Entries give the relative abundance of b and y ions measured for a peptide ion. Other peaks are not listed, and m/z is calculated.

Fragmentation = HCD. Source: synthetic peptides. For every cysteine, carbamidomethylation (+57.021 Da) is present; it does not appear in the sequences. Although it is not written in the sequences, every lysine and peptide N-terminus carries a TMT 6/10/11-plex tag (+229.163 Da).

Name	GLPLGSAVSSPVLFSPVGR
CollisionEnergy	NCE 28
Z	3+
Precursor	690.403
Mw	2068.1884
m/z, Abundance, annotation
232.1404, 2, y2
400.2757, 9, b2
428.2616, 15, y4
486.2873, 39, y9++
515.2936, 31, y5
529.8033, 7, y10++
573.3193, 3, y11++
610.4125, 10, b4
622.8535, 2, y12++
662.3621, 49, y6
667.4340, 13, b5
754.4661, 18, b6
775.4461, 30, y7
825.5032, 70, b7
874.5145, 11, y8
924.5716, 26, b8
971.5673, 100, y9
1011.6036, 13, b9
1058.5994, 23, y10
1098.6356, 23, b10
1145.6313, 45, y11
1244.6997, 5, y12
1294.7568, 3, b12

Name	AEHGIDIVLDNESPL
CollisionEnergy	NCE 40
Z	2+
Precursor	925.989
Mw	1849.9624
m/z, Abundance, annotation
229.1547, 100, y2
301.2073, 11, b1
316.1867, 9, y3
430.2499, 43, b2
483.2663, 29, b7++
532.8005, 6, b8++
567.3088, 26, b3
624.3303, 31, b4
737.4144, 11, b5
852.4413, 63, b6
965.5254, 14, b7
1064.5938, 6, b8

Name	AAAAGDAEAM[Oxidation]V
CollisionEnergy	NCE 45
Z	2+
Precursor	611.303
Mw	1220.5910
m/z, Abundance, annotation
265.1216, 11, y2
301.2073, 18, b1
336.1588, 1, y3
372.2444, 25, b2
443.2816, 40, b3
514.3187, 26, b4
571.3401, 15, b5
686.3671, 100, b6
757.4042, 31, b7
886.4468, 14, b8
957.4839, 2, b9

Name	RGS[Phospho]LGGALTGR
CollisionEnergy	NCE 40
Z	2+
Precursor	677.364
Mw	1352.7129
m/z, Abundance, annotation
175.1190, 100, y1
232.1404, 22, y2
333.1881, 20, y3
386.2713, 54, b1
390.7020, 3, b5++
419.2127, 15, b6++
443.2928, 21, b2
446.2722, 8, y4
454.7313, 11, b7++
517.3093, 8, y5
574.3307, 11, y6
631.3522, 35, y7
744.4363, 37, y8

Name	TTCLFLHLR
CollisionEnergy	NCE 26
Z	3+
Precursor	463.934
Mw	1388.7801
m/z, Abundance, annotation
175.1190, 22, y1
213.1346, 23, y3++
269.6766, 19, y4++
288.2030, 18, y2
331.2179, 2, b1
343.2108, 22, y5++
399.7529, 6, y6++
425.2619, 84, y3
432.2656, 19, b2
538.3460, 100, y4
551.7995, 6, b7++
592.2962, 87, b3
608.3415, 2, b8++
685.4144, 82, y5
705.3802, 75, b4
798.4985, 12, y6
852.4487, 37, b5
965.5328, 12, b6

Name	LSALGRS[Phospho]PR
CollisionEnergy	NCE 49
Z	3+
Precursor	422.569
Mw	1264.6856
m/z, Abundance, annotation
175.1190, 100, y1
272.1717, 84, y2
343.2543, 55, b1
414.2687, 6, b6++
430.2863, 98, b2
501.3234, 53, b3
614.4075, 8, b4
671.4290, 5, b5

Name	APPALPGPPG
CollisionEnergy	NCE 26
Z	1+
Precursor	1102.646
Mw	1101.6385
m/z, Abundance, annotation
270.1448, 5, y3
301.2073, 7, b1
398.2601, 3, b2
424.2191, 15, y5
537.3031, 4, y6
566.3500, 15, b4
679.4340, 94, b5
705.3930, 2, y8
776.4868, 3, b6
802.4457, 100, y9
833.5082, 14, b7
930.5610, 2, b8

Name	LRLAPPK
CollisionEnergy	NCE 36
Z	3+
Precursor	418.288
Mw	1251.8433
m/z, Abundance, annotation
237.1679, 14, y2++
250.1813, 60, b2++
285.6943, 37, y3++
306.7234, 10, b3++
342.2419, 21, b4++
343.2543, 9, b1
376.2757, 45, y1
390.7683, 21, b5++
439.2947, 7, b6++
455.8054, 2, y6++
473.3285, 100, y2
499.3554, 6, b2
570.3813, 38, y3
612.4395, 4, b3
641.4184, 9, y4
683.4766, 10, b4
754.5024, 2, y5

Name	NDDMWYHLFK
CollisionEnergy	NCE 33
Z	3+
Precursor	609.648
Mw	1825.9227
m/z, Abundance, annotation
344.2131, 1, b1
376.2757, 24, y1
387.2472, 38, y4++
459.2401, 5, b2
468.7789, 8, y5++
523.3442, 100, y2
561.8185, 2, y6++
574.2670, 26, b3
596.2582, 50, b7++
627.3387, 8, y7++
636.4282, 74, y3
652.8002, 13, b8++
684.8522, 1, y8++
705.3075, 32, b4
726.3344, 2, b9++
773.4871, 20, y4
891.3868, 34, b5
936.5505, 4, y5
1054.4502, 41, b6

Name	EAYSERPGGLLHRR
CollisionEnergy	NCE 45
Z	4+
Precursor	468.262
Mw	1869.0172
m/z, Abundance, annotation
166.1137, 2, y2++
175.1190, 100, y1
234.6431, 3, y3++
291.1852, 1, y4++
331.2201, 18, y2
359.2128, 48, b1
404.7487, 9, y7++
430.2499, 49, b2
453.2750, 19, y8++
483.2481, 7, b6++
560.2852, 2, b8++
581.3630, 2, y4
588.7960, 13, b9++
593.3132, 25, b3
645.3380, 4, b10++
680.3453, 16, b4
809.3879, 7, b5